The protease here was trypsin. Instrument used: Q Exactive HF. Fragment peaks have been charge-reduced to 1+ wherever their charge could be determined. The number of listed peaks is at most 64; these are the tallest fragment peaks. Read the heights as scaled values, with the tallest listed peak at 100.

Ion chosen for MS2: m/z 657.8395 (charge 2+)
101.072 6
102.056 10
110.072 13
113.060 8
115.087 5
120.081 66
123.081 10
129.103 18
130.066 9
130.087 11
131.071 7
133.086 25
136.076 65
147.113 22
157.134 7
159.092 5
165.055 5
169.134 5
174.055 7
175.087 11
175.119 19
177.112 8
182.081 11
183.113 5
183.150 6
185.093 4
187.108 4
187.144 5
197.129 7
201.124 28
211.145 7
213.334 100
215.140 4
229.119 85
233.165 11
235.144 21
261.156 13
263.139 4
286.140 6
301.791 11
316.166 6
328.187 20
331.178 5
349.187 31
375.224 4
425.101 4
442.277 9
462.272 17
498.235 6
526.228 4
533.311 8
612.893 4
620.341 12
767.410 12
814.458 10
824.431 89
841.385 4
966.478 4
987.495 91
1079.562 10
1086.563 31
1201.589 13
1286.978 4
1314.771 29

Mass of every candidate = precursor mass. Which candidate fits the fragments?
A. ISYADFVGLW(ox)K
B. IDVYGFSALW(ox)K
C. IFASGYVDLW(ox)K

Option B. Looking at matched b and y ions, we get 6 for A, 12 for B and 6 for C.

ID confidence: strong, 90%
Interpreted peaks: 120.081 -> F immonium, 129.103 -> y1-H2O, 130.087 -> y1-NH3, 136.076 -> Y immonium, 147.113 -> y1, 159.092 -> W immonium, 201.124 -> a2, 229.119 -> b2, 235.144 -> internal VY-CO, 263.139 -> internal VY, 316.166 -> internal LW(ox), 328.187 -> b3, 331.178 -> y2-H2O, 349.187 -> y2, 462.272 -> y3, 533.311 -> y4, 620.341 -> y5, 767.410 -> y6, 824.431 -> y7, 987.495 -> y8, 1086.563 -> y9, 1201.589 -> y10